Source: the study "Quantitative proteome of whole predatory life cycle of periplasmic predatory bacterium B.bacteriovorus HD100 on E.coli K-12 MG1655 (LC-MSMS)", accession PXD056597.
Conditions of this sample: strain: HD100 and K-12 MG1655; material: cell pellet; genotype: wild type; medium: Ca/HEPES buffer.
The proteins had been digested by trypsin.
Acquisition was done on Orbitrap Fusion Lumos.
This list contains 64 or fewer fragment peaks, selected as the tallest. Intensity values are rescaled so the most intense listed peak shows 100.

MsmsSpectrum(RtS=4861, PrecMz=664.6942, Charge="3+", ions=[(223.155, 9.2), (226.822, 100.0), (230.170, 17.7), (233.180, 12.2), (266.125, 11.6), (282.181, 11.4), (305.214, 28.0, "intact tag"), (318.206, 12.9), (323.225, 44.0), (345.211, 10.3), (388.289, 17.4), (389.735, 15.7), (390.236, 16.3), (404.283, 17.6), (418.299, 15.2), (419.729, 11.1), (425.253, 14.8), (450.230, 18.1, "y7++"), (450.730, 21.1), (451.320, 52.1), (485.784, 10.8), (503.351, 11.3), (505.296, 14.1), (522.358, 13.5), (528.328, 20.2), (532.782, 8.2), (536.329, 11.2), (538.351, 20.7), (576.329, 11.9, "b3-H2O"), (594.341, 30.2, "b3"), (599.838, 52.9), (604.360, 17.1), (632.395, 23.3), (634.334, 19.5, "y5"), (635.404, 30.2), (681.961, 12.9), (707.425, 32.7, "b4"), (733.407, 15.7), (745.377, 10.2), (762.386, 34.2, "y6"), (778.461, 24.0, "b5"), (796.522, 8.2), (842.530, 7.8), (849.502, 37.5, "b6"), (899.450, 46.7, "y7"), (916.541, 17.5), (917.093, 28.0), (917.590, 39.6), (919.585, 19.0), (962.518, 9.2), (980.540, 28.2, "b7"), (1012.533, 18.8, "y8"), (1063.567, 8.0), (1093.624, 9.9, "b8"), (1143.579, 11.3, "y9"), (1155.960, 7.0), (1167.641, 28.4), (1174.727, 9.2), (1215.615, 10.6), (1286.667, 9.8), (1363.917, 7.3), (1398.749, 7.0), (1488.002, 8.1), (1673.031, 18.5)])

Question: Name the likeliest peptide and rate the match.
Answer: [TMTpro]-STTLAAMIHQINMTR
Assignment confidence: 0.99

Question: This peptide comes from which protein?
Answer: Twitching motility protein (pilT, Q6MGS0), residues 138 to 152.

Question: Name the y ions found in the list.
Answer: y5, y6, y7, y8 and y9.